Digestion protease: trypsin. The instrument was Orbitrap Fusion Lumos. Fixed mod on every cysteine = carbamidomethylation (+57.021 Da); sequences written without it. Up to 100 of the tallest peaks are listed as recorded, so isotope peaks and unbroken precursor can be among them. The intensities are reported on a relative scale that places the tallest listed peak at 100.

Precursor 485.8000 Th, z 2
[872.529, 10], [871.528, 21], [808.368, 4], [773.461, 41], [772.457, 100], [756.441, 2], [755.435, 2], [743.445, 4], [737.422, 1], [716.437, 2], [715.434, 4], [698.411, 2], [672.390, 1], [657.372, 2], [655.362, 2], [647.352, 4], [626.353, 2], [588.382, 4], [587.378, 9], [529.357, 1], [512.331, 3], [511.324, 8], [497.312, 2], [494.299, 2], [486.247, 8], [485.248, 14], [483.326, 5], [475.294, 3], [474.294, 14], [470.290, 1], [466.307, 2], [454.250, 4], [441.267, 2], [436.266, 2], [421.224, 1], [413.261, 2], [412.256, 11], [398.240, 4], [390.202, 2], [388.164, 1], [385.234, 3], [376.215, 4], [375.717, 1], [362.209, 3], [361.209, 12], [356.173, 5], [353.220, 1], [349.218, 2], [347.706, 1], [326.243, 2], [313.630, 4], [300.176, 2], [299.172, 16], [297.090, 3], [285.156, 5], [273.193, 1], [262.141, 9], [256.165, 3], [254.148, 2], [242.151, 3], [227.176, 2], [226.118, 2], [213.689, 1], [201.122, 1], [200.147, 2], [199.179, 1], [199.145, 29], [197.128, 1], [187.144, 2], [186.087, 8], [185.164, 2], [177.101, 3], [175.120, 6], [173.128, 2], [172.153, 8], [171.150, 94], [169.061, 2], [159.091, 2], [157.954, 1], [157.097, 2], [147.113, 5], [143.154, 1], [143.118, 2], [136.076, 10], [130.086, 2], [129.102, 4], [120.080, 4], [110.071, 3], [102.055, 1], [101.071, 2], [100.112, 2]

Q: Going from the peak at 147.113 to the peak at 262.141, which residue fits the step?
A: The peaks are 115.028 apart, matching aspartate (D) with residue mass 115.027.

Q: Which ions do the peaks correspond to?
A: y1+ 147.113; y2+ 262.141; y3+ 361.209; y4+ 474.294; y5+ 587.378; y6+ 715.434; y7+ 772.457; y8+ 871.528; y8++ 436.266; b2+ 199.145; b3+ 256.165; b5+ 497.312; y1-H2O+ 129.102; y1-NH3+ 130.086; y6-NH3+ 698.411; y6-H2O++ 349.218; y7-NH3+ 755.435; a2+ 171.150; VG internal 157.097; GQ internal 186.087; IL-CO internal 199.179; IL internal 227.176; QI internal 242.151; VGQ internal 285.156; GQI internal 299.172; ILV internal 326.243; VGQI internal 398.240; GQIL internal 412.256; Q immonium 101.071; a2+ isotope 172.153; b2+ isotope 200.147; GQI internal isotope 300.176; y3+ isotope 362.209; GQIL internal isotope 413.261; y4+ isotope 475.294; y5+ isotope 588.382; y6+ isotope 716.437; y7-NH3+ isotope 756.441; y7+ isotope 773.461; y8+ isotope 872.529

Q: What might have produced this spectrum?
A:
- VVGQILVDK (prob. 99%)

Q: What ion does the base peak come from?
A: The ion observed at m/z 772.457 is y7+. It represents the last 7 residues (GQILVDK), charge 1+.

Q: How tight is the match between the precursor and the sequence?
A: The computed m/z is 485.8002; the error is therefore -0.4 ppm.

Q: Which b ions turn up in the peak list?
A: b2, b3 and b5.